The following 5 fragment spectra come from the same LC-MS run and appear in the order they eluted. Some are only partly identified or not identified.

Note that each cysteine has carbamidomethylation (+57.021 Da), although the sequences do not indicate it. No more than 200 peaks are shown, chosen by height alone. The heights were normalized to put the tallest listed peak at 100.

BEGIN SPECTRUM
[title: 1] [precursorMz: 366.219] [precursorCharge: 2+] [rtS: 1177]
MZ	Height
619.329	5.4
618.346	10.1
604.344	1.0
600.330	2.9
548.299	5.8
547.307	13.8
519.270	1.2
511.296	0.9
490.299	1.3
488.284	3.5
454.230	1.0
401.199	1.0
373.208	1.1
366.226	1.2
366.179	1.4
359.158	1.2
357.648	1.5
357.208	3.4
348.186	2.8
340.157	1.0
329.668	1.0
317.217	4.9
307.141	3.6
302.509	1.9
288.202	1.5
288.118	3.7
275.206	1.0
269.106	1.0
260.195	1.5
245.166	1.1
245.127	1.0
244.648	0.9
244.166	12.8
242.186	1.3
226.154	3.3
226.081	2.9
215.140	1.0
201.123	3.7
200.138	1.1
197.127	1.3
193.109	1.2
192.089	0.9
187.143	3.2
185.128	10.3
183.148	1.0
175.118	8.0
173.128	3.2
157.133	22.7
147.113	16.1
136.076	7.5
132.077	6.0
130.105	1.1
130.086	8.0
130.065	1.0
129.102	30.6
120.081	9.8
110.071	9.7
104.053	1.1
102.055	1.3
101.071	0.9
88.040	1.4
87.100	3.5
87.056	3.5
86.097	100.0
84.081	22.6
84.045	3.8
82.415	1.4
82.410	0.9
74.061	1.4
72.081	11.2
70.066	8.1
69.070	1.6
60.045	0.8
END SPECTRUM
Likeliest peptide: LATEGIK [0.85] / another sequence or form [0.15]
Explained intensity: 64%; Bond coverage: 5 of 6
Peak annotations: imm(T) = 74.061, imm(E-H2O) = 84.045, imm(K-NH3) = 84.081, imm(L/I) = 86.097, imm(L/I) iso1 = 87.100, imm(E) = 102.055, y1-H2O = 129.102, y1-NH3 = 130.086, y1-H2O iso1 = 130.105, y1 = 147.113, a2 = 157.133, b2 = 185.128, y2-H2O = 242.186, y2 = 260.195, int TEG = 288.118, y3 = 317.217, precursor-H2O 2+ = 357.208, int ATEG = 359.158, int TEGI = 401.199, b5-H2O = 454.230, y5 = 547.307, y6-H2O = 600.330, y6 = 618.346

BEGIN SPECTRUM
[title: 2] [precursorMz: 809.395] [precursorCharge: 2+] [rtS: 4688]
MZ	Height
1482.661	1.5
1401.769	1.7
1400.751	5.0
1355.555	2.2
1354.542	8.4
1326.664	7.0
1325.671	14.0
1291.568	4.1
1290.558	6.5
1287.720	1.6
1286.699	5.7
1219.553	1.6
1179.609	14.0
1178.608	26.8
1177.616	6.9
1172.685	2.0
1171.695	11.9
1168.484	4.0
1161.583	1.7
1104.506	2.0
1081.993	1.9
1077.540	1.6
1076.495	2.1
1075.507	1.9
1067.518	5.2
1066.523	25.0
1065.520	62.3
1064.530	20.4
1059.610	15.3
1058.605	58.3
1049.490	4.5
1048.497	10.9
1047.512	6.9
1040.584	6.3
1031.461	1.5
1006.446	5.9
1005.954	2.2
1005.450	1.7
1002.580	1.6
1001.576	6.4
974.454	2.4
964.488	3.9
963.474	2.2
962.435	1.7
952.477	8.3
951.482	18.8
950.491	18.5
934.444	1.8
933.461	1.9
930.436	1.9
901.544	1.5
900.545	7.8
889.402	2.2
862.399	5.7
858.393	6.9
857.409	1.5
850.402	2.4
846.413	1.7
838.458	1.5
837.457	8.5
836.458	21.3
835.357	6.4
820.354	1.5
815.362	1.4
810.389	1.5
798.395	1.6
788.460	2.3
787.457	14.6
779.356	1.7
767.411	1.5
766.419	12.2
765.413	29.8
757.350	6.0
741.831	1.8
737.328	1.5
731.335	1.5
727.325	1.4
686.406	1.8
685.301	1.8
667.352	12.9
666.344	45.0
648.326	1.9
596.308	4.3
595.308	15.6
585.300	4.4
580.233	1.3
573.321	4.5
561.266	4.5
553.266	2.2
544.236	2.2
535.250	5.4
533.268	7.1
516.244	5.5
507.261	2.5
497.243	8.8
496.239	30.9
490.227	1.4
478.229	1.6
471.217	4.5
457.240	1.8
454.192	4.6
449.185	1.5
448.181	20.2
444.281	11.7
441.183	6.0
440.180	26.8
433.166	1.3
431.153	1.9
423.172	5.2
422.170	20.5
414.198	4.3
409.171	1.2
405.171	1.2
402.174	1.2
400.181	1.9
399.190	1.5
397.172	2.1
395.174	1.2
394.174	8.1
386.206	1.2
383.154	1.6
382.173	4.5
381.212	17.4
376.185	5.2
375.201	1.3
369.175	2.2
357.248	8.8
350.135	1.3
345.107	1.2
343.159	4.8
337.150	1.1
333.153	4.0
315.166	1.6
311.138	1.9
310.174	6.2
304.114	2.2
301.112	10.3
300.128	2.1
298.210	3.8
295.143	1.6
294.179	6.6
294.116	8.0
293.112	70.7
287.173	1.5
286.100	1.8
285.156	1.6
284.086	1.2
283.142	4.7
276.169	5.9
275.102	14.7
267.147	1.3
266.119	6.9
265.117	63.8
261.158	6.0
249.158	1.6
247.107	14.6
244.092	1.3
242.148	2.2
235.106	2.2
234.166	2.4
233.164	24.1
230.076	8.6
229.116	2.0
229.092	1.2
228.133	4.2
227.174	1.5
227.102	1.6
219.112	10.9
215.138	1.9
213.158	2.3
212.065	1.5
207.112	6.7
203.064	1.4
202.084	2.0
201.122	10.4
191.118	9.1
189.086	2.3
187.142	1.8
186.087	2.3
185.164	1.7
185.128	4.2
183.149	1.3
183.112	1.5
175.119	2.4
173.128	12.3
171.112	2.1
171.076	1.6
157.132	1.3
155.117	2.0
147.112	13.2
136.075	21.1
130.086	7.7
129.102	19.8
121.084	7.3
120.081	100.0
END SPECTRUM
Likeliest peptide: unassigned
A peptide near this m/z would explain some peaks: FANDIGTITLESPIK [z=2] - y1 = 147.112, b2 = 219.112, b3 = 333.153, y3 = 357.248, y4 = 444.281, b4 = 448.181, b5 = 561.266, y5 = 573.321, y6 = 686.406, y7 = 787.457, y8 = 900.545, b9 = 933.461, y10 = 1058.605, y11 = 1171.695

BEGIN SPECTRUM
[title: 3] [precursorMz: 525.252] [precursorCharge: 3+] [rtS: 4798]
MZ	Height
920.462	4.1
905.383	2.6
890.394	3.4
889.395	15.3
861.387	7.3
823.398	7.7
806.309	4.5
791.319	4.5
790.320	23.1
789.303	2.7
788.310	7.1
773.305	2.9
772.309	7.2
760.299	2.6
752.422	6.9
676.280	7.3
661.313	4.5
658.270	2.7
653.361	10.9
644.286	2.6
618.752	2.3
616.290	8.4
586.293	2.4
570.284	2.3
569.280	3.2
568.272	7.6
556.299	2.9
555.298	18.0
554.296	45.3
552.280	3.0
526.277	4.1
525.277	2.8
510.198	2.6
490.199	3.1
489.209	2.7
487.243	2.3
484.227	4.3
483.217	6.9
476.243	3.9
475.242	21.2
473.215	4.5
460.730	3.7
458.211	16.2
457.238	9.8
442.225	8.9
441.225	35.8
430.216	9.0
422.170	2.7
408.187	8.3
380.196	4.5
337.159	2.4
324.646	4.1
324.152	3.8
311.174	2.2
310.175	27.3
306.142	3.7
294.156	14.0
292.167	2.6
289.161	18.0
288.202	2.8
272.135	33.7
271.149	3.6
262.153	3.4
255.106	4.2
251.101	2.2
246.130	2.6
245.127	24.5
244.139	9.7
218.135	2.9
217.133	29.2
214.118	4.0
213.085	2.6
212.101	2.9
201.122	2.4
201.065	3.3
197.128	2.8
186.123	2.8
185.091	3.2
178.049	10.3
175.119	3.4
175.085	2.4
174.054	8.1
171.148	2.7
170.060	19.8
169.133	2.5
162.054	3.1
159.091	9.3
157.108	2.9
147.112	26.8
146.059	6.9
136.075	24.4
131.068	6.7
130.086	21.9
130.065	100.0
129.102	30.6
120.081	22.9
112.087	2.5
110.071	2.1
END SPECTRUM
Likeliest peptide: no reliable match

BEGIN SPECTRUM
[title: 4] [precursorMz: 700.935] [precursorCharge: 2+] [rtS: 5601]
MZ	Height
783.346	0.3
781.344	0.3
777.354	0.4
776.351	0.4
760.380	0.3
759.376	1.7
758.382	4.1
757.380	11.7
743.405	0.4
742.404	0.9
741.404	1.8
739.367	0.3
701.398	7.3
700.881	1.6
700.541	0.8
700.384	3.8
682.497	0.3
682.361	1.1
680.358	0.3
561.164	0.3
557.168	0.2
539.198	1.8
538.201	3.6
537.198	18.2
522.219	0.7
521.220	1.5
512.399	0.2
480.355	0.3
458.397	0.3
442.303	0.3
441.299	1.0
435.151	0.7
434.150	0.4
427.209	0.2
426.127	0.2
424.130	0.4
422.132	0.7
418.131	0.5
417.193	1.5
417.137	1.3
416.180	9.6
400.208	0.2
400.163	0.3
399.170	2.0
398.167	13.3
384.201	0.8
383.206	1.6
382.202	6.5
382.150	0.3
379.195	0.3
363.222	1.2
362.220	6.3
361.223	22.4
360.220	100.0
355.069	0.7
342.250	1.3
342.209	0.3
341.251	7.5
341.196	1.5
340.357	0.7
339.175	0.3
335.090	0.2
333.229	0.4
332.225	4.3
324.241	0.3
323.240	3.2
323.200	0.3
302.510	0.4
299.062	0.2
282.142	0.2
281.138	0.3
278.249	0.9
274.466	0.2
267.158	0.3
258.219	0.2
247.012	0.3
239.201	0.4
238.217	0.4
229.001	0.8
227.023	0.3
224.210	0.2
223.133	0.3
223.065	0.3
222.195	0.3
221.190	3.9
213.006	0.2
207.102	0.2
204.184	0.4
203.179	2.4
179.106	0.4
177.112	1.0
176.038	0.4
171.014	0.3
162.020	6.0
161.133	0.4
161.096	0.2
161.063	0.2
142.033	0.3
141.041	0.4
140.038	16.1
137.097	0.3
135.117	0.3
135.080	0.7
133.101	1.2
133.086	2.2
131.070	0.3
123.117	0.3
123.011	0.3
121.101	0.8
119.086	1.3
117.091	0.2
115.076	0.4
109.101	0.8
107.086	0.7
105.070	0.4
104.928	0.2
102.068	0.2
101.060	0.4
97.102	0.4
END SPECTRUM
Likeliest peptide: no reliable match

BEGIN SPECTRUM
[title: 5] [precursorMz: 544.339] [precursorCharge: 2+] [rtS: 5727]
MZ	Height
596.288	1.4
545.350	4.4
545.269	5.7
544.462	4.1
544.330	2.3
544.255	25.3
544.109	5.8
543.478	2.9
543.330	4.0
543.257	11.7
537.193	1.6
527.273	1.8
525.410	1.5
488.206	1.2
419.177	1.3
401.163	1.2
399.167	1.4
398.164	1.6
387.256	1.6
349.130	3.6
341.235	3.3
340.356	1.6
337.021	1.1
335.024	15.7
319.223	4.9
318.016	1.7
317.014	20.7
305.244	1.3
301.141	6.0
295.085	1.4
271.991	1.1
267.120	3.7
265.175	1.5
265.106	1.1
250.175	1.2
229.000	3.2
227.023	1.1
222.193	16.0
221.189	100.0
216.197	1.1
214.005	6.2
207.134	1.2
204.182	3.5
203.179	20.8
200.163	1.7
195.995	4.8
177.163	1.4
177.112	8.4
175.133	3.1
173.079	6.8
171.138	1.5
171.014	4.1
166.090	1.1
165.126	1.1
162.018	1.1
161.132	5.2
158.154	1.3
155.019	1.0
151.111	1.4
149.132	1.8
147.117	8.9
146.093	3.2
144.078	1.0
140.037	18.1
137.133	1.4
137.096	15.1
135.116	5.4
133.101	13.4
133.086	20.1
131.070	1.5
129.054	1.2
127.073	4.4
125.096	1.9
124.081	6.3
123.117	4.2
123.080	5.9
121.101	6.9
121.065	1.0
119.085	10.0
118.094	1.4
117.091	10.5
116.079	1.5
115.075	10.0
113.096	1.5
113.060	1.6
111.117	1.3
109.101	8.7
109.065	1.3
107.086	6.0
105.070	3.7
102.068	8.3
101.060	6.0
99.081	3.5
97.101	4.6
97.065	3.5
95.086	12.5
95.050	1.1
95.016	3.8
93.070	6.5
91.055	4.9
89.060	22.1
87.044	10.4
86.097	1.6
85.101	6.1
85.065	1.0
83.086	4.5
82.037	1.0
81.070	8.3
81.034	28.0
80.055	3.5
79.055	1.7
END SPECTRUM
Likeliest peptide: unknown

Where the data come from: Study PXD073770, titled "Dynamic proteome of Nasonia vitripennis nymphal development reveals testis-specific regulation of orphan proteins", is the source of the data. The origin of the sample is Nasonia vitripennis. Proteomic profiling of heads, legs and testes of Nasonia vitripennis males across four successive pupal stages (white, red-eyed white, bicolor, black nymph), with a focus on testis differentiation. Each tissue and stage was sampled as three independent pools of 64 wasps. Proteins were subjected to digestion with trypsin. Spectrometer: Q Exactive HF.